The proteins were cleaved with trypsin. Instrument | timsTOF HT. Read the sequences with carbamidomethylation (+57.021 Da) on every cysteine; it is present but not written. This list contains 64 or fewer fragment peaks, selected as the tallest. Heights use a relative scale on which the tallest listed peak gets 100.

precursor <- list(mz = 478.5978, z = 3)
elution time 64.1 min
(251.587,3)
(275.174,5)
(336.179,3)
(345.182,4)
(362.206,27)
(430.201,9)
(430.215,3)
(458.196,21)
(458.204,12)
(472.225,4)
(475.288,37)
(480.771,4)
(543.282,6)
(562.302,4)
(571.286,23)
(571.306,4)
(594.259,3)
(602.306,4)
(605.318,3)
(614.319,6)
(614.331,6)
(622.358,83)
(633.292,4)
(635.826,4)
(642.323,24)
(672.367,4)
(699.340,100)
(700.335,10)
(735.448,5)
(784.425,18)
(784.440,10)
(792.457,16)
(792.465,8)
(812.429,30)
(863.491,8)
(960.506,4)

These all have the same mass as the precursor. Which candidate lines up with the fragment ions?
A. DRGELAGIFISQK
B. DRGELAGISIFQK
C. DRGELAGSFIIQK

A, DRGELAGIFISQK.

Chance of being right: 99%
Peak assignments: 699.340 is b7 | 622.358 is y5 | 475.288 is y4 | 812.429 is b8 | 362.206 is y3 | 642.323 is b6 | 571.286 is b5 | 458.196 is b4 | 784.440 is a8 | 863.491 is y8 | 792.465 is y7 | 614.331 is a6 | 275.174 is y2 | 735.448 is y6 | 635.826 is b12-NH3(2+) | 571.306 is b11-H2O(2+) | 345.182 is y3-NH3